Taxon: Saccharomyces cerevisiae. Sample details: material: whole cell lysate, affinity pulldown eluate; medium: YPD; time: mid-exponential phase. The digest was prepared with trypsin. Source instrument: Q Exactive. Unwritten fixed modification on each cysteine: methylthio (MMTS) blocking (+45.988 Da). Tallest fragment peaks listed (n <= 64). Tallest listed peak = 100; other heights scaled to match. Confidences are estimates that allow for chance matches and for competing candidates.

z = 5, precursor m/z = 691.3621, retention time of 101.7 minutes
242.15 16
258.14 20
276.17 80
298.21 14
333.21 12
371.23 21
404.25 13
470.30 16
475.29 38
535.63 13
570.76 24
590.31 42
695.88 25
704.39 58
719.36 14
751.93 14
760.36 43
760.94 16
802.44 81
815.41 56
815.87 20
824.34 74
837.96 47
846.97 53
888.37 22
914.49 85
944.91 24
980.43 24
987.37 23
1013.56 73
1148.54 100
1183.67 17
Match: RKELGTLLSHQGSITALQFSHPASSSEDAAVSK (confidence 0.90)
Modifications: none; Chemical formula: C148H242N44O51; Theoretical neutral mass: 3451.7696 Da; Precursor mass error: +1.3 ppm; Bond coverage: 10 of 32; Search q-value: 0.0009; Source protein: Protein MAK11 (MAK11, P20484); Protein positions: 82-114; Precursor neutral mass: 3451.774 Da; Residues the ladder does not order: R1-S13, T15-A16, L17-Q18, F19-H21, P22-S26, V31-K33
Assigned peaks:
internal LQ	242.15
internal KE	258.14
y3	333.21
internal KEL	371.23
y4	404.25
y5	475.29
y6	590.31
b13-NH3(2+)	695.88
b13(2+)	704.39
y7	719.36
b14-H2O(2+)	751.93
y15(2+)	760.36
b14(2+)	760.94
b15-H2O(2+)	802.44
y16-NH3(2+)	815.87
b16-H2O(2+)	837.96
b16(2+)	846.97
y12	1148.54